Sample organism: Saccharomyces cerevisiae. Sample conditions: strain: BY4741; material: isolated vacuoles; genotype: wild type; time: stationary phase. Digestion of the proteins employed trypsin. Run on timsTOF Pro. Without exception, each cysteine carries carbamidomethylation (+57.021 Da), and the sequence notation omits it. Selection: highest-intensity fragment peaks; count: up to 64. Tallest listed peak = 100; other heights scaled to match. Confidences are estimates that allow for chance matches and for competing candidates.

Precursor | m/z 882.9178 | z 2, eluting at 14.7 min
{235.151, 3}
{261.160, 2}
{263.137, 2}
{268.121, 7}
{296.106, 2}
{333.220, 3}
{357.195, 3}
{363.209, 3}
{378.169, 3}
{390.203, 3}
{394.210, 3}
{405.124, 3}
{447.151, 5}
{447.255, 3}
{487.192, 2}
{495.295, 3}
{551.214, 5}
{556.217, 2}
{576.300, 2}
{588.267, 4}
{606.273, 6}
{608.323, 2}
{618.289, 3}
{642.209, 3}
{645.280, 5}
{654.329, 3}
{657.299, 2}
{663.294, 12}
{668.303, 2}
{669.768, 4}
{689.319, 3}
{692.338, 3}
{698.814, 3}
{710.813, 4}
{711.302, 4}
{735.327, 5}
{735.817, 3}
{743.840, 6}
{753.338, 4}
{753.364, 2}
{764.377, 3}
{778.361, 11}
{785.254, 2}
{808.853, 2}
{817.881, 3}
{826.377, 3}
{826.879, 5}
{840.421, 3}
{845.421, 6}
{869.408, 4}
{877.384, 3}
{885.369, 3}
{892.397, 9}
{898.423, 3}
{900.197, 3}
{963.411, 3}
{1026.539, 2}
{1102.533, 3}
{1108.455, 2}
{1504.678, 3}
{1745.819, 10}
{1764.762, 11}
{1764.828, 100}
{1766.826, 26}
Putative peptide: IFETDGPLNSDENVSK - near certain
Modified residues: none; Monoisotopic mass: 1763.8214 Da; Precursor error: -0.2 ppm; Cleavages seen: 10 of 15; Taxon: Saccharomyces cerevisiae; Observed mass: 1763.821 Da
Annotation: 333.220 = y3 | 447.255 = y4 | 576.300 = y5 | 778.361 = y7 | 892.397 = y8 | 1102.533 = y10 | 1504.678 = y14 | 826.377 = y15++ | 261.160 = b2 | 390.203 = b3 | 606.273 = b5 | 663.294 = b6 | 743.840 = y14-H2O++ | 588.267 = b5-H2O | 645.280 = b6-H2O | 1764.828 = precursor | 378.169 = FET internal | 826.879 = y15++ iso1